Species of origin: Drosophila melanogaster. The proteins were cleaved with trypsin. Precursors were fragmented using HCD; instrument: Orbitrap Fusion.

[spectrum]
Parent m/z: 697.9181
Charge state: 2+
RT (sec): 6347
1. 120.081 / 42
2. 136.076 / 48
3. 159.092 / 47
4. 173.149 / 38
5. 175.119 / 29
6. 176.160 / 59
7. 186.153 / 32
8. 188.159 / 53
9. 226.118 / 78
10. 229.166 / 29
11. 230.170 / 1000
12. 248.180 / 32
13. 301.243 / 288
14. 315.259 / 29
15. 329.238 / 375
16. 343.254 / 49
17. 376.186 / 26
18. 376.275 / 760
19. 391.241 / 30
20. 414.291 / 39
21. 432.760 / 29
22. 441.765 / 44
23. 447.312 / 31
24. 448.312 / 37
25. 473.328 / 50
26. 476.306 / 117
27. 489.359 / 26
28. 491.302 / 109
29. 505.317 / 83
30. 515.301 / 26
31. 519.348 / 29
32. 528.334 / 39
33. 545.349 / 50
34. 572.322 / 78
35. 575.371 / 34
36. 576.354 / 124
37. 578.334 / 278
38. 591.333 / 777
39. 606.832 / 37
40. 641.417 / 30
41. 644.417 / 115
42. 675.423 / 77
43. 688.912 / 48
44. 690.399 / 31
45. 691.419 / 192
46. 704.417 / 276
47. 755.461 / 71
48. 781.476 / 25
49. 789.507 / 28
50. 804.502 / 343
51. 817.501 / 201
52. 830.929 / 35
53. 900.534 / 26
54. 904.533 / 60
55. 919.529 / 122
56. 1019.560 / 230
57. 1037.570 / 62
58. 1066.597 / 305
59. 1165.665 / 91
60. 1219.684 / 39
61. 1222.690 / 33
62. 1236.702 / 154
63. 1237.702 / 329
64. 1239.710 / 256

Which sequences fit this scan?
(tmt)-VFDLLSDK(tmt)
Certainty: near certain

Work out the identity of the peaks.
230.170 [tag ion], 591.333 [b3+], 376.275 [y1+], 329.238 [b1+], 804.502 [y5+], 1066.597 [y7+], 301.243 [a1+], 578.334 [y3+], 704.417 [b4+], 1019.560 [b7+], 817.501 [b5+], 691.419 [y4+], 919.529 [y6+], 476.306 [b2+], 491.302 [y2+], 904.533 [b6+], 688.912 [prec-H2O++], 120.081 [F immonium], 448.312 [a2+], 789.507 [a5+], 376.186 [internal-FDL]

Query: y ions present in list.
y1, y2, y3, y4, y5, y6 and y7.

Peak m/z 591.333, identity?
The signal at m/z 591.333 corresponds to b3+, namely the first 3 residues (VFD), charge 1+.